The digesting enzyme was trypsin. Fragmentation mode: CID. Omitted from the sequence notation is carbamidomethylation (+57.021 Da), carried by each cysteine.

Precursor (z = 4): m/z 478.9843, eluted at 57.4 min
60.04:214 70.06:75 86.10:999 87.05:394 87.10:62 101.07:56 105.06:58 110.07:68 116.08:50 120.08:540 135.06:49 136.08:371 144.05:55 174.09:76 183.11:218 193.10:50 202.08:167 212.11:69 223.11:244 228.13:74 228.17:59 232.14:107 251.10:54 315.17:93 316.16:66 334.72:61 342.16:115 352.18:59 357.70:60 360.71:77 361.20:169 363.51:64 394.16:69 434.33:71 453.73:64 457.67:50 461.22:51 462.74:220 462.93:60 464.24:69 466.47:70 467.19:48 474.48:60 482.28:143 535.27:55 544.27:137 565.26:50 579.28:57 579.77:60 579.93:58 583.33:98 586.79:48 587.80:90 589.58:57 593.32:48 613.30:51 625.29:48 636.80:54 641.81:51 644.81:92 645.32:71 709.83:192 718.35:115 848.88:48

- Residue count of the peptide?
  Number of residues: 16.

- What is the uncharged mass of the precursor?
  Using (m/z − 1.00728) × 4, the mass is 1911.908 Da.

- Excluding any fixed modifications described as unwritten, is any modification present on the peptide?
  No, none to report.

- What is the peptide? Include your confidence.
  LNSYFNSYGFHTIHGR
Match probability: 0.99

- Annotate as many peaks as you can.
  y2+ (232.14), y4+ (482.28), y5+ (583.33), y6++ (360.71), y8++ (462.74), y9++ (544.27), y10++ (587.80), y11++ (644.81), y12++ (718.35), b2+ (228.13), b3+ (315.17), b5+ (625.29), y3-NH3+ (352.18), y8-H2O++ (453.73), y9-H2O++ (535.27), y10-NH3++ (579.28), y12-NH3++ (709.83), prec-H2O++++ (474.48), int. NS-CO (174.09), int. NS (202.08), int. GFH (342.16), imm(L/I) (86.10), imm(N) (87.05), imm(H) (110.07), imm(F) (120.08), imm(Y) (136.08)